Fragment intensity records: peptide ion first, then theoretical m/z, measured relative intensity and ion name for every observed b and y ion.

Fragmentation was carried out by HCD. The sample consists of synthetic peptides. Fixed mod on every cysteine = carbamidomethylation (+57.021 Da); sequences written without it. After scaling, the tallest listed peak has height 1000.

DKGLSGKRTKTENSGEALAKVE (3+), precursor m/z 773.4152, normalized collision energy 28
148.060:69 y1
244.129:58 b2
247.129:190 y2
301.151:28 b3
375.224:110 y3
414.235:33 b4
446.261:59 y4
536.317:40 b10++
559.345:24 y5
586.841:21 b11++
651.362:76 b12++
686.383:55 b7
708.384:85 b13++
751.900:61 b14++
844.932:99 b16++
880.450:241 b17++
909.489:75 y17++
936.992:464 b18++
953.005:131 y18++
972.511:1000 b19++
1009.547:40 y19++
1036.558:279 b20++
1038.058:173 y20++

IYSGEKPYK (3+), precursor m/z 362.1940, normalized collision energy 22
147.113:46 y1
204.118:10 y3++
268.166:3 y4++
277.155:51 b2
310.176:13 y2
332.687:3 y5++
361.198:71 y6++
364.187:3 b3
404.714:723 y7++
407.229:84 y3
469.735:1 b8++
486.245:1000 y8++
535.324:30 y4
550.251:1 b5
664.366:15 y5
721.388:104 y6
808.420:88 y7

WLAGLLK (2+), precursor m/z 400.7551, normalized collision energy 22
147.113:88 y1
260.197:49 y2
300.171:187 b2
371.208:21 b3
373.281:10 y3
430.302:109 y4
501.340:1000 y5
541.313:18 b5
614.424:554 y6
654.397:6 b6

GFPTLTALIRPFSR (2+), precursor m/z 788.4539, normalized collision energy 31
175.119:296 y1
205.097:41 b2
262.151:31 y2
403.198:35 b4
480.293:44 y8++
506.272:288 y4
516.282:44 b5
530.817:37 y9++
587.359:40 y10++
617.329:41 b6
662.373:47 y5
686.409:1000 y12++
688.366:31 b7
775.457:29 y6
888.541:45 y7
959.578:49 y8
1060.626:128 y9
1070.636:129 b10
1371.811:36 y12
1401.789:103 b13

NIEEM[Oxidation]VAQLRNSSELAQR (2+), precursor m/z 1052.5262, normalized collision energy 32
175.119:1000 y1
228.134:321 b2
303.178:126 y2
357.177:233 b3
374.215:193 y3
486.219:194 b4
487.299:558 y4
651.350:90 y11++
686.868:202 y12++
790.405:105 y7
809.920:196 y14++
874.441:258 y15++
904.448:331 y8
995.505:108 y17++
1044.503:574 b9
1617.754:122 b14

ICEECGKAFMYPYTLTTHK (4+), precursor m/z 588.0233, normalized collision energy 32
147.113:190 y1
274.122:293 b2
284.172:301 y2
300.179:67 y5++
350.703:98 y6++
385.219:203 y3
403.165:84 b3
474.699:73 b8++
480.761:742 y8++
486.267:516 y4
532.207:82 b4
548.234:245 b9++
553.285:49 y14+++
562.293:132 y9++
599.351:459 y5
613.754:259 b10++
692.238:51 b5
695.285:263 b11++
700.399:1000 y6
863.462:381 y7
948.391:58 b8
960.515:659 y8
1095.460:121 b9
1226.500:136 b10
1389.564:76 b11

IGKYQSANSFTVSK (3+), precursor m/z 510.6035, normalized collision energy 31
147.113:239 y1
171.113:104 b2
234.145:517 y2
291.168:27 y5++
295.668:17 b5++
299.208:60 b3
333.213:187 y3
334.684:35 y6++
339.184:77 b6++
374.703:47 b7++
391.706:18 y7++
431.725:54 b8++
434.261:428 y4
462.271:73 b4
475.241:53 b9++
534.770:29 y10++
581.329:341 y5
590.330:102 b5
599.299:36 b11++
616.301:30 y11++
668.361:553 y6
677.362:139 b6
680.349:132 y12++
692.349:78 b13++
708.859:1000 y13++
748.399:131 b7
782.404:637 y7
853.441:116 y8
862.442:39 b8
940.473:170 y9
949.474:31 b9
1068.532:72 y10
1231.595:96 y11

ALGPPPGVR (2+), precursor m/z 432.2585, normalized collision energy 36
175.119:120 y1
185.128:197 b2
214.634:37 y4++
242.150:36 b3
263.161:222 y5++
274.187:8 y2
311.687:136 y6++
331.209:30 y3
428.262:464 y4
525.314:1000 y5
622.367:192 y6
679.389:662 y7
792.473:7 y8

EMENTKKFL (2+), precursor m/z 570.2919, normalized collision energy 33
132.102:387 y1
261.090:911 b2
279.170:837 y2
407.265:629 y3
504.745:925 b8++
505.771:717 y8++
535.360:306 y4
636.408:501 y5
750.451:701 y6
879.493:1000 y7

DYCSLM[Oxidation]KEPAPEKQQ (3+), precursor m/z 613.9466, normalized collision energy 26
147.076:109 y1
275.135:39 y2
279.098:134 b2
315.166:517 y5++
350.685:9 y6++
399.211:197 y7++
403.230:77 y3
439.128:93 b3
457.691:72 b7++
522.212:195 b8++
526.160:17 b4
527.780:33 y9++
532.273:42 y4
570.739:143 b9++
601.298:56 y10++
606.257:76 b10++
629.325:1000 y5
639.244:22 b5
657.840:42 y11++
700.362:100 y6
701.356:182 y12++
781.371:188 y13++
786.280:69 b6
797.415:374 y7
847.382:28 b14++
914.375:51 b7
1043.417:214 b8
1211.507:51 b10

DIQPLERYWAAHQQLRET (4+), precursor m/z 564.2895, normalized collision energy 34
120.066:140 y1
229.118:314 b2
357.177:71 b3
387.709:18 y6++
405.209:53 y3
456.238:292 y7++
468.234:3 y11+++
491.757:71 y8++
494.249:25 b12+++
518.293:78 y4
520.267:49 y12+++
527.275:59 y9++
563.281:101 y13+++
567.314:7 b5
600.976:63 y14+++
601.304:67 b9++
620.315:27 y10++
633.327:1000 y15+++
646.352:158 y5
676.013:32 y16+++
701.847:11 y11++
774.410:182 y6
779.897:9 y12++
844.419:23 y13++
900.961:52 y14++
911.469:50 y7
949.487:23 y15++
982.506:18 y8
1053.544:7 y9

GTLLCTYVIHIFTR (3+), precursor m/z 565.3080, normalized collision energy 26
159.076:63 b2
175.119:14 y1
272.160:121 b3
276.167:15 y2
337.193:34 y5++
385.245:57 b4
393.735:20 y6++
423.235:67 y3
443.269:42 y7++
524.801:83 y8++
536.319:65 y4
575.324:265 y9++
646.323:61 b6
655.340:1000 y10++
673.378:137 y5
711.882:585 y11++
760.403:4 b13++
768.424:180 y12++
786.462:126 y6
885.531:69 y7
1048.594:51 y8
1149.641:39 y9
1309.672:8 y10

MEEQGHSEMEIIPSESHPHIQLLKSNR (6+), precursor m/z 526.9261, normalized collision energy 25
175.119:7 y1
252.648:2 y4++
261.090:27 b2
309.190:2 y5++
365.732:4 y6++
376.194:8 y3
390.133:5 b3
402.575:20 y10+++
448.262:3 y11+++
464.677:17 b8++
477.272:5 y12+++
486.303:7 y8++
504.289:14 y4
518.192:2 b4
520.286:12 y13+++
530.197:31 b9++
549.297:65 y14+++
554.833:6 y9++
581.648:1000 y15+++
594.718:209 b10++
603.359:68 y10++
617.373:11 y5
619.343:17 y16+++
651.260:50 b11++
671.889:7 y11++
712.272:2 b6
715.405:16 y12++
730.457:6 y6
779.926:14 y13++
799.304:4 b7
823.442:31 y14++
858.516:7 y7
928.346:17 b8
971.600:2 y8
1059.387:9 b9
1188.430:78 b10
1205.711:2 y10
1301.514:8 b11